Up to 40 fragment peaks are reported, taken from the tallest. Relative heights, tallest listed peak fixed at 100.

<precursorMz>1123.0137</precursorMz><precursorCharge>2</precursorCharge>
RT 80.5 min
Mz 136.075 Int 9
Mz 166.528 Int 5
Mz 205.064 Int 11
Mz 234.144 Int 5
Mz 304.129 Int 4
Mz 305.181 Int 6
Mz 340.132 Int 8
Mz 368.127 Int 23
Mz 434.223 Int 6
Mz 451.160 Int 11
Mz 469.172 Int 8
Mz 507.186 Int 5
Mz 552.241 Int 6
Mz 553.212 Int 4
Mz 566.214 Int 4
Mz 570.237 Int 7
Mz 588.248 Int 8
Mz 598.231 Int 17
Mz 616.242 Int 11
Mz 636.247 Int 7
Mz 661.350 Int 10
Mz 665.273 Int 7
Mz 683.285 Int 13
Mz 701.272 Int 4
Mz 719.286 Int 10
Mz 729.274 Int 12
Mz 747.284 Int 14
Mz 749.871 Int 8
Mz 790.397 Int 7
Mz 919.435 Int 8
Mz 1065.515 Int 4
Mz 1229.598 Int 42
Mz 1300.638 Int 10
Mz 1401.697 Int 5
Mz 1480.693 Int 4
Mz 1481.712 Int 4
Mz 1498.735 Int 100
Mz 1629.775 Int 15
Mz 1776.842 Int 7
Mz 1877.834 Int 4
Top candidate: M[+15.9949]GYTFMPTAPNVEEGAVEASK (prob. 0.99)
Mods: oxidation on M1
Explained intensity: 87%
Backbone bonds with an ion: 13 of 20
Residues the ladder does not order: M1-G2, P7-T8, P10-V12, G15-V17, S20-K21
Assignments: imm Y = 136.08, b2 = 205.06, y2 = 234.14, b3-CH4SO = 304.13, y3 = 305.18, a3 = 340.13, b3 = 368.13, y4 = 434.22, b4-H2O = 451.16, b4 = 469.17, b5-CH4SO = 552.24, a5 = 588.25, b5-H2O = 598.23, b5 = 616.24, y7 = 661.35, b6-CH4SO = 683.29, a6 = 719.29, b6-H2O = 729.27, b6 = 747.28, y15 2+ = 749.87, y8 = 790.40, y9 = 919.44, y12 = 1229.60, y13 = 1300.64, y15-NH3 = 1481.71, y15 = 1498.74, y16 = 1629.78, y17 = 1776.84

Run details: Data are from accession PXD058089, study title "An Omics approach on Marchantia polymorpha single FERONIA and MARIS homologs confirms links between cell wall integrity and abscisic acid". The sample was obtained from Marchantia polymorpha. Sample details: run type: fraction series; material: thallus with rhizoids; pooled conditions: Tak-1, Tak-2, Mpfer-1, Mpmri-1; extract: strong cation exchange fractionation; fraction: SCX fraction 6. Protease: trypsin. MS/MS on Q Exactive Plus, fragmentation by HCD.